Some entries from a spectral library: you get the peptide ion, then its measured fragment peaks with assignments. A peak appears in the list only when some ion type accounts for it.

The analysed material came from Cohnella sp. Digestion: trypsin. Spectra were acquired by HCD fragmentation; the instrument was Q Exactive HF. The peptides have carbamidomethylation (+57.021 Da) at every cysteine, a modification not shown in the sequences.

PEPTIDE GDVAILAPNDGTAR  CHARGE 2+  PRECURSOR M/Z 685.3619
157.134 44 internal AI-CO
171.113 78 internal VA
175.120 137 y1
185.129 75 internal AI
227.175 42 internal IL
272.124 316 b3
284.196 79 internal VAI
286.139 94 internal DVA
298.213 46 internal AIL
315.166 67 a4
325.150 42 b4-H2O
343.162 568 b4
365.678 75 y7²⁺
404.226 319 y4
428.253 119 a5
456.247 326 b5
519.252 117 y5
569.330 96 b6
676.846 77 prec-NH3²⁺
730.349 999 y7
801.386 636 y8
914.470 664 y9
1027.563 146 y10
1098.587 51 y11
Assignment confidence: firm

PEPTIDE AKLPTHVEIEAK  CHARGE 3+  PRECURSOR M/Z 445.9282
102.056 114 Imm-E
110.072 171 Imm-H
129.103 999 y1-H2O
130.086 179 y1-NH3
147.113 247 y1
183.114 72 b2-NH3
200.141 187 b2
201.124 135 y2-NH3
218.151 187 y2
295.211 46 b3-H2O
313.225 67 b3
413.228 105 y7²⁺
512.277 346 y9²⁺
568.821 235 y10²⁺
589.320 72 y5
677.364 48 internal PTHVEI
688.392 77 y6
926.494 46 y8
Assignment confidence: firm